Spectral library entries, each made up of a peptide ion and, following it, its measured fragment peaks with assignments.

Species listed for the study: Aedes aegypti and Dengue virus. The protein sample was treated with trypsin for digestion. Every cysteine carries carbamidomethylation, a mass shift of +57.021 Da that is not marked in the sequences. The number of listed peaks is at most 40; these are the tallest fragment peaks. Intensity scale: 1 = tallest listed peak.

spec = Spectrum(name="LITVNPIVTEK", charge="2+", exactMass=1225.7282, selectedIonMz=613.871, data=[(86.097, 1.000, "imm L/I"), (199.179, 0.657, "a2+"), (1000.562, 0.397, "y9+"), (686.407, 0.260, "y6+"), (800.450, 0.249, "y7+"), (310.210, 0.227, "b3-H2O+"), (227.174, 0.217, "b2+"), (173.128, 0.179, "internal TV-CO"), (299.060, 0.160), (356.069, 0.156), (355.068, 0.150), (129.102, 0.148, "y1-H2O+"), (223.063, 0.143), (1001.548, 0.121), (377.199, 0.105, "y3+"), (357.066, 0.075), (328.221, 0.071, "b3+"), (120.080, 0.067), (201.123, 0.061, "internal TV"), (476.272, 0.061, "y4+"), (147.113, 0.060, "y1+"), (403.106, 0.057), (224.063, 0.055), (281.051, 0.053), (123.080, 0.048), (424.253, 0.045, "internal VNPI"), (183.148, 0.045, "internal PI-CO"), (174.128, 0.045), (211.142, 0.044, "internal PI"), (97.065, 0.043), (401.107, 0.041), (157.754, 0.038)])
Posterior probability: 99%